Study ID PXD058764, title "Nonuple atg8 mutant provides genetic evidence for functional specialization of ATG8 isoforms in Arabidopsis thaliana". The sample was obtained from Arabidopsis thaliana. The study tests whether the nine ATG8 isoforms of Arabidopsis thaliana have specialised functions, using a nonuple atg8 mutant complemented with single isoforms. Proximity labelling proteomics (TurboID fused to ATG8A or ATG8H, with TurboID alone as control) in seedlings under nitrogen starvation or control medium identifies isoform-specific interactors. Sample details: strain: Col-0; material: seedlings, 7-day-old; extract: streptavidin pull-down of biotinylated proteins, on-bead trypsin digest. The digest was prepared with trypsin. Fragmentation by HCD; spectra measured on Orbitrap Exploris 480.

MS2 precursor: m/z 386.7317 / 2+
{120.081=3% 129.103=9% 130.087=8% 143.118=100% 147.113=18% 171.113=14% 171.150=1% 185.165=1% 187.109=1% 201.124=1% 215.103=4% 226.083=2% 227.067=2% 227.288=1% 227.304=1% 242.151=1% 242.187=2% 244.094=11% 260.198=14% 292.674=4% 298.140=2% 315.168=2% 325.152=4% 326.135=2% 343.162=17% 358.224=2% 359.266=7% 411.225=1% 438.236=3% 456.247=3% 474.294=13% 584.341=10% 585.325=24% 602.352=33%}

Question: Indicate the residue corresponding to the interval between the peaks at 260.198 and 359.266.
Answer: The residue mass of valine (V) is 99.068, which matches the gap of 99.068.

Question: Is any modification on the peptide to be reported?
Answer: None to report.

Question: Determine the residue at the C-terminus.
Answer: Residue: lysine (K).

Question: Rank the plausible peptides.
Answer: GLQDVLK [0.99]

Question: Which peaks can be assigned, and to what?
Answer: y1-H2O at 129.10; y1-NH3 at 130.09; a2 at 143.12; y1 at 147.11; b2 at 171.11; internal DV-CO at 187.11; internal DV at 215.10; internal LQ at 242.15; y2-H2O at 242.19; internal QD at 244.09; y2 at 260.20; y5-H2O^2 at 292.67; internal QDV at 343.16; y6^2 at 358.22; y3 at 359.27; internal LQDV at 456.25; y4 at 474.29; y5-H2O at 584.34; y5-NH3 at 585.33; y5 at 602.35

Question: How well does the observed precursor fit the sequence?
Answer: m/z (calc) = 386.7318; error = -0.3 ppm.